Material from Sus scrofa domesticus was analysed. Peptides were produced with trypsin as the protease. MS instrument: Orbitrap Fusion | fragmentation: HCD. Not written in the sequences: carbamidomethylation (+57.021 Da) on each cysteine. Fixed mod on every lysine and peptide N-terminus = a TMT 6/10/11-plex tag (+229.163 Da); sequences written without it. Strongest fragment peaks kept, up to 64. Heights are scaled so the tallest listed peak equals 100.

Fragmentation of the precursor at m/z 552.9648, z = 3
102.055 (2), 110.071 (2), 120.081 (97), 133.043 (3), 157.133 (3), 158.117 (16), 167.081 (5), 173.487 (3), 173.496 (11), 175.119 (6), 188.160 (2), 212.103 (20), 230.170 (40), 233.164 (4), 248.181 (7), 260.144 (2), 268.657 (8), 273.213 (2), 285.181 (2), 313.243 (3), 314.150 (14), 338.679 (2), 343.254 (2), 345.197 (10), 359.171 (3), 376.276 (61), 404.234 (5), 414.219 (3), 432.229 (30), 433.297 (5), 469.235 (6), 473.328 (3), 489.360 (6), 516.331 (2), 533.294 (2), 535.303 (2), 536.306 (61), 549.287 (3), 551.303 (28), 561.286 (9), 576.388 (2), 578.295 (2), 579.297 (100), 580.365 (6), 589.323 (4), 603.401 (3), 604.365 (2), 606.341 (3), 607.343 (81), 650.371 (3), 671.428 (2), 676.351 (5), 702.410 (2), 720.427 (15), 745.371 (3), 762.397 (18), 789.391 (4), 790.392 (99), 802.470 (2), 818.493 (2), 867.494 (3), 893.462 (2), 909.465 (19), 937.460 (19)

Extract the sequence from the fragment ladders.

Taking the precursor at m/z 552.9648 with its charge of 3+, we get a neutral mass of 1655.873 Da.

y ions: C-terminus first, starting mass water plus a proton (19.018):
y1 376.276: +357.258 = K(+229.16)
y2 536.306: +160.030 = C(+57.02)
y3 607.343: +71.037 = A
y4 720.427: +113.084 = L/I
y5 867.494: +147.067 = F
Between the last y ion and the whole peptide (MH+): 789.39 = an open gap

b series (read from the N-terminus; start 1.007, a proton):
b1 345.197: +344.190 = D with the terminal +229.16
b2 432.229: +87.032 = S
b3 579.297: +147.068 = F
b4 676.351: +97.054 = P
b5 790.392: +114.041 = N
b6 937.460: +147.068 = F

Peptide: DSFPNFLACK | calculated mass: 1655.875 Da. The ladders do not distinguish L from I.

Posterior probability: 99%
Assignments: 120.08 [F immonium], 133.04 [C(cam) immonium], 212.10 [internal-PN], 230.17 [whole tag], 260.14 [y2-NH3²⁺], 268.66 [y2²⁺], 345.20 [b1], 359.17 [internal-FPN], 376.28 [y1], 404.23 [a2], 414.22 [b2-H2O], 432.23 [b2], 536.31 [y2], 551.30 [a3], 561.29 [b3-H2O], 579.30 [b3], 607.34 [y3], 676.35 [b4], 720.43 [y4], 762.40 [a5], 790.39 [b5], 867.49 [y5], 909.47 [a6], 937.46 [b6]